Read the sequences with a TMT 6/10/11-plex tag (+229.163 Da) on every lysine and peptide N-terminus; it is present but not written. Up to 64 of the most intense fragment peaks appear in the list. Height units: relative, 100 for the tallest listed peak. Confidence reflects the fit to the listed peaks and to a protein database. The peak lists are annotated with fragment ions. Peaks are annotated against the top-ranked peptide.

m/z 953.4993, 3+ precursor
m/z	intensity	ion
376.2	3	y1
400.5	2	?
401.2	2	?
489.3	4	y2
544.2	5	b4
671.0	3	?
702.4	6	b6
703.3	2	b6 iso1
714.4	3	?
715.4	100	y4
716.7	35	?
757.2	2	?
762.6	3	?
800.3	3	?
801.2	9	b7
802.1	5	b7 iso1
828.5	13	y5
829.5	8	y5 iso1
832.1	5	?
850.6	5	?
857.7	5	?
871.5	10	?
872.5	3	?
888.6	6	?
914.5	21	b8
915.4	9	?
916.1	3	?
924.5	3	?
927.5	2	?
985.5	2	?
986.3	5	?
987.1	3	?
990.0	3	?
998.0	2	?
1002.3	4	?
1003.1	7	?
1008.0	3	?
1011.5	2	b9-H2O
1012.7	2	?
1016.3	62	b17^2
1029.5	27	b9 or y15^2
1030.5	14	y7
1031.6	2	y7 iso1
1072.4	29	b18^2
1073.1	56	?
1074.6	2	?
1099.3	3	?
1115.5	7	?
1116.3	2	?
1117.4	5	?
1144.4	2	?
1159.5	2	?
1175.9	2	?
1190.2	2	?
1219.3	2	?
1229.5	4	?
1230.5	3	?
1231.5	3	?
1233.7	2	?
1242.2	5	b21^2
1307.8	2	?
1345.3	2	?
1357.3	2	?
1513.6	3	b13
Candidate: TAAASAVLDPEEEWEAMLPELK
Confidence: 99%
Formula: C122[13C]8H206N26[15N]2O41S
Calculated monoisotopic mass: 2857.4825 Da
Matched intensity: 57%
Backbone bonds with an ion: 10 of 21
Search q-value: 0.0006
Taxon: Homo sapiens
Observed mass: 2857.476 Da
Stretches of unproven order: T1-A4, S5-A6, D9-E13, W14-E15, A16-M17, P19-E20

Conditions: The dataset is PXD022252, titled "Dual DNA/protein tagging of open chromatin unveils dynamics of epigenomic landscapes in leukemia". Taxon: Homo sapiens. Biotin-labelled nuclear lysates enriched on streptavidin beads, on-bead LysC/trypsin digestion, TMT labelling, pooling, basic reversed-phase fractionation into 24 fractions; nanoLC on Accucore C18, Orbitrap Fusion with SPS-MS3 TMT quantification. Sample conditions: material: nuclear lysate; extract: streptavidin enrichment of biotin-tagged chromatin proteins. Enzyme: trypsin. The fragmentation method was CID, and the measurements were made on LTQ Orbitrap. Expect fragment mass errors of up to 0.5 m/z.